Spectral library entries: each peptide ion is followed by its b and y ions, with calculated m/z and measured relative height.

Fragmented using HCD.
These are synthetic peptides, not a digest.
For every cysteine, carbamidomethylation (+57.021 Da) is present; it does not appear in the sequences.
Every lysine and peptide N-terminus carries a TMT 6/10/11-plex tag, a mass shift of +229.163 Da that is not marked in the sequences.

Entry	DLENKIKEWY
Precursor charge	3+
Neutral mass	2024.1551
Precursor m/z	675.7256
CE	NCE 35
345.197  100 (b1);
458.281  17 (b2);
529.816  67 (b5++);
586.358  50 (b6++);
587.324  50 (b3);
662.905  17 (y6++);
701.367  17 (b4);
719.927  83 (y7++);
784.448  17 (y8++);
840.990  83 (y9++);
854.461  50 (y4);
967.545  17 (y5)

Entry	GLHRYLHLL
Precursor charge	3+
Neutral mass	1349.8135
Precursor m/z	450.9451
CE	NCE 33
132.102  3 (y1);
245.186  8 (y2);
347.222  6 (b4++);
382.245  1 (y3);
400.276  2 (b2);
428.753  7 (b5++);
485.295  28 (b6++);
532.822  1 (y8++);
537.335  1 (b3);
553.825  100 (b7++);
610.367  4 (b8++);
969.583  3 (b6)

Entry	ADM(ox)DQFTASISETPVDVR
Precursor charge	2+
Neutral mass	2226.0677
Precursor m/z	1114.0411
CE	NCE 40
175.119  24 (y1);
274.187  100 (y2);
301.207  9 (b1);
416.234  26 (b2);
585.336  8 (y5);
678.297  3 (b4);
686.383  6 (y6);
806.355  2 (b5);
815.426  1 (y7);
902.458  3 (y8);
953.424  1 (b6);
1015.542  2 (y9);
1102.574  3 (y10);
1173.611  5 (y11);
1274.659  2 (y12);
1421.727  2 (y13);
1549.786  3 (y14);
1664.813  1 (y15)

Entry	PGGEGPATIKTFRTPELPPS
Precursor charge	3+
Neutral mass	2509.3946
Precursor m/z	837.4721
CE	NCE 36
203.103  50 (y2);
300.155  100 (y3);
384.244  2 (b2);
413.239  1 (y4);
570.308  4 (b4);
627.330  3 (b5);
639.335  2 (y6);
683.908  4 (b10++);
734.432  4 (b11++);
751.432  2 (y11++);
795.420  2 (b7);
807.966  4 (b12++);
886.017  3 (b13++);
896.468  4 (b8);
936.541  3 (b14++);
971.054  2 (y16++);
985.067  2 (b15++);
1035.575  9 (y17++);
1043.552  3 (y9);
1049.589  33 (b16++);
1106.130  18 (b17++);
1144.600  2 (y10)

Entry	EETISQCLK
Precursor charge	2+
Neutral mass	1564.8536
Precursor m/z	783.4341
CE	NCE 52
359.213  88 (b1);
376.276  26 (y1);
488.255  100 (b2);
489.360  8 (y2);
589.303  50 (b3);
649.390  3 (y3);
702.387  10 (b4);
789.419  4 (b5)

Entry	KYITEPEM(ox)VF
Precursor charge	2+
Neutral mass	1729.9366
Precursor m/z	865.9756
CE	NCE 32
166.086  3 (y1);
265.155  4 (y2);
412.190  4 (y3);
547.337  53 (b5++);
587.428  14 (b1);
595.863  18 (b6++);
638.285  11 (y5);
660.384  100 (b7++);
733.902  58 (b8++);
750.491  11 (b2);
783.436  13 (b9++);
863.576  17 (b3);
964.623  15 (b4);
1093.666  50 (b5);
1190.719  2 (b6);
1319.761  11 (b7);
1466.797  2 (b8)

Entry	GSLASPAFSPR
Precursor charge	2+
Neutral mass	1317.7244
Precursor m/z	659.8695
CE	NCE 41
175.119  32 (y1);
272.172  44 (y2);
287.192  24 (b1);
359.204  14 (y3);
374.224  49 (b2);
381.201  1 (y7++);
487.308  49 (b3);
506.272  8 (y4);
558.345  74 (b4);
577.309  4 (y5);
645.377  100 (b5);
674.362  23 (y6);
742.430  4 (b6);
761.394  13 (y7);
813.467  48 (b7);
832.431  14 (y8);
945.515  7 (y9);
960.535  9 (b8);
1032.547  7 (y10);
1047.567  5 (b9)

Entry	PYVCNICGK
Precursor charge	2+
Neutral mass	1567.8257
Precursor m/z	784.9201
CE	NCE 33
376.276  40 (y1);
433.297  58 (y2);
490.286  98 (b2);
589.355  85 (b3);
593.328  100 (y3);
706.412  29 (y4);
749.385  32 (b4);
820.455  47 (y5);
863.428  51 (b5);
976.512  40 (b6);
980.485  98 (y6);
1079.554  42 (y7);
1136.543  14 (b7);
1193.564  4 (b8);
1242.617  16 (y8)

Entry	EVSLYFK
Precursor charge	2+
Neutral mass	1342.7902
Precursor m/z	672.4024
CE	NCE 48
359.213  100 (b1);
376.276  28 (y1);
458.281  37 (b2);
523.344  22 (y2);
545.313  59 (b3);
658.397  18 (b4);
686.407  9 (y3);
799.492  2 (y4);
821.461  5 (b5);
886.524  3 (y5)

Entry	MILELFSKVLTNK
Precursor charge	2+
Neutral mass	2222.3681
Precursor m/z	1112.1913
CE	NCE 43
361.211  100 (b1);
376.276  20 (y1);
474.295  72 (b2);
490.319  17 (y2);
580.892  1 (y6++);
587.379  48 (b3);
591.366  22 (y3);
624.408  3 (y7++);
697.942  2 (y8++);
704.450  20 (y4);
710.936  8 (b8++);
716.421  88 (b4);
754.484  2 (y9++);
760.470  3 (b9++);
803.519  11 (y5);
817.012  2 (b10++);
829.505  40 (b5);
976.574  18 (b6);
1063.606  12 (b7);
1160.777  6 (y6);
1247.809  10 (y7);
1394.877  7 (y8);
1420.864  11 (b8);
1507.961  3 (y9);
1519.932  5 (b9);
1633.016  3 (b10);
1637.004  2 (y10);
1750.088  2 (y11)

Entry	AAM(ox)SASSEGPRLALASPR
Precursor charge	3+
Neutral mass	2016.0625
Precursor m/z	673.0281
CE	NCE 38
175.119  16 (y1);
272.172  10 (y2);
301.207  17 (b1);
359.204  7 (y3);
372.244  12 (b2);
430.241  8 (y4);
490.804  4 (y9++);
519.314  100 (y10++);
543.325  10 (y5);
583.836  5 (y11++);
606.312  4 (b4);
614.362  17 (y6);
627.352  7 (y12++);
645.819  2 (b11++);
670.868  5 (y13++);
677.349  4 (b5);
706.386  28 (y14++);
727.446  11 (y7);
737.880  2 (b13++);
749.902  16 (y15++);
764.381  3 (b6);
794.422  4 (b14++);
823.420  1 (y16++);
829.940  6 (b15++);
851.413  2 (b7);
873.456  7 (b16++);
980.456  5 (b8)

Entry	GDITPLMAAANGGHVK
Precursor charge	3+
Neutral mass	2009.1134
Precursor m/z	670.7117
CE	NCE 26
306.705  44 (y3++);
335.216  22 (y4++);
363.727  43 (y5++);
376.276  100 (y1);
402.219  17 (b2);
420.748  46 (y6++);
456.267  31 (y7++);
475.344  53 (y2);
491.785  25 (y8++);
527.304  15 (y9++);
592.824  10 (y10++);
612.403  30 (y3);
616.350  38 (b4);
669.424  25 (y4);
697.892  24 (y12++);
726.446  52 (y5);
748.416  8 (y13++);
768.396  72 (b14++);
804.958  16 (y14++);
817.930  70 (b15++);
826.487  55 (b6);
840.489  63 (y6);
911.526  38 (y7);
957.528  21 (b7);
982.563  16 (y8);
1028.565  20 (b8);
1053.600  11 (y9);
1099.602  18 (b9);
1170.639  18 (b10);
1184.641  6 (y10);
1284.682  9 (b11);
1341.703  7 (b12);
1394.778  4 (y12);
1398.725  15 (b13)

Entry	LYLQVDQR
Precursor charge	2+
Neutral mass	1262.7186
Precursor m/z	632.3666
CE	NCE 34
175.119  7 (y1);
303.178  100 (y2);
343.254  11 (b1);
506.318  6 (b2);
619.402  5 (b3);
747.460  5 (b4);
758.416  1 (y6);
846.529  2 (b5);
921.479  3 (y7);
961.556  15 (b6)